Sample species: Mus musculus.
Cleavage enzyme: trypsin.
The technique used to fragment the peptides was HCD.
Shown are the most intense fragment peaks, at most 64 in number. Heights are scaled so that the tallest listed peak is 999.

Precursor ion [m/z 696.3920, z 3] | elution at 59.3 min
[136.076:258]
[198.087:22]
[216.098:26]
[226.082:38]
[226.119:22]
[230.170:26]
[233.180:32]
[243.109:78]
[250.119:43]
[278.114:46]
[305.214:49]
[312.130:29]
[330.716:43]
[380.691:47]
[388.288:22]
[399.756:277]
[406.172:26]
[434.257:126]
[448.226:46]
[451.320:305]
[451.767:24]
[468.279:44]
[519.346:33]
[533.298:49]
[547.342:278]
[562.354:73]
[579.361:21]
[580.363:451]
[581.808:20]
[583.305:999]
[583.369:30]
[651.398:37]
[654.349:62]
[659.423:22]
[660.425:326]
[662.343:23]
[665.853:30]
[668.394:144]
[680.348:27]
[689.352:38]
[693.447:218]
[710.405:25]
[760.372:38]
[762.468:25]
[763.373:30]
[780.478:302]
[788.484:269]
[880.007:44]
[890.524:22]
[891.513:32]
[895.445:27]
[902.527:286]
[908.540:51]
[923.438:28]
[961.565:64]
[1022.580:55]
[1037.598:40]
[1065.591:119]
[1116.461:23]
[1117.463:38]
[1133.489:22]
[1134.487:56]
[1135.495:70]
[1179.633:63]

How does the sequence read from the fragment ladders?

The precursor has m/z 696.3920 and charge 3+, which gives a neutral mass of 2086.154 Da.

y ladder as read from the C-terminus, with water plus a proton (19.018) as the base:
y1 451.320: +432.302 = K(+304.21)
y2 580.363: +129.043 = E
y3 693.447: +113.084 = L/I
y4 780.478: +87.031 = S
y5 908.540: +128.062 = Q
y6 1022.580: +114.040 = N
Subtract the last y ion from the whole peptide (MH+): 1064.58 = residues left unassigned

The b ions, taken from the N-terminus, build up from a proton (1.007):
b1 434.257: +433.250 = E with the terminal +304.21
b2 547.342: +113.085 = L/I
b3 660.425: +113.083 = L/I
b4 788.484: +128.059 = Q
b5 902.527: +114.043 = N
b6 1065.591: +163.064 = Y
b7 1179.633: +114.042 = N

The match is (tmtpro)-EILQNYNQSLEK(tmtpro) (calculated mass 2086.156 Da). Caveat: nothing in these steps tells L from I.

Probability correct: 99%
Ions assigned:
m/z 136.076: imm Y
m/z 198.087: int. QS-H2O
m/z 216.098: int. QS
m/z 243.109: int. QN
m/z 250.119: int. NY-CO
m/z 278.114: int. NY
m/z 305.214: tag ion
m/z 406.172: int. QNY
m/z 434.257: b1
m/z 451.320: y1
m/z 519.346: a2
m/z 547.342: b2
m/z 562.354: y2-H2O
m/z 580.363: y2
m/z 660.425: b3
m/z 693.447: y3
m/z 762.468: y4-H2O
m/z 780.478: y4
m/z 788.484: b4
m/z 890.524: y5-H2O
m/z 891.513: y5-NH3
m/z 902.527: b5
m/z 908.540: y5
m/z 1022.580: y6
m/z 1037.598: a6
m/z 1065.591: b6
m/z 1179.633: b7